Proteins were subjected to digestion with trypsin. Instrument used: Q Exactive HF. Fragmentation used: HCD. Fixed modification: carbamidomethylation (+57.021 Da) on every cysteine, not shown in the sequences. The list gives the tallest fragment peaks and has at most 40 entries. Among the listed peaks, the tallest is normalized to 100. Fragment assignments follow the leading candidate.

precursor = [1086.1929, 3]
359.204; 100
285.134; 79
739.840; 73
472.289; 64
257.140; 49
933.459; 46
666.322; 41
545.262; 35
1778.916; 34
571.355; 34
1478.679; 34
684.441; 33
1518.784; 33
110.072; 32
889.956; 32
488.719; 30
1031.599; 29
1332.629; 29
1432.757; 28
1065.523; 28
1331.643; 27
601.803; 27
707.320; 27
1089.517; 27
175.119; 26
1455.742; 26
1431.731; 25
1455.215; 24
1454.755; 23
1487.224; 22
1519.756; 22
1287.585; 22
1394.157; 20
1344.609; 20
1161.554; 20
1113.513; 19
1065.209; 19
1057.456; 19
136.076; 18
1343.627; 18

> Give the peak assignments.
ion	m/z
immonium H	110.072
immonium Y	136.076
y1	175.119
a2	257.140
b2	285.134
y3	359.204
y4	472.289
b8++	488.719
b9++	545.262
y5	571.355
b10++	601.803
b11++	666.322
y6	684.441
b12++	739.840
y16++	889.956
y9	1031.599
b9	1089.517
b19++	1113.513
b11	1331.643
b23++	1343.627
b12	1478.679
y14	1518.784
y16	1778.916

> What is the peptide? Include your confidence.
HFPDDHVQLLEM[+15.9949]PYSGDDITM[+15.9949]VIVLPSR [0.99]

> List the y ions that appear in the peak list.
y1, y3, y4, y5, y6, y9, y14 and y16.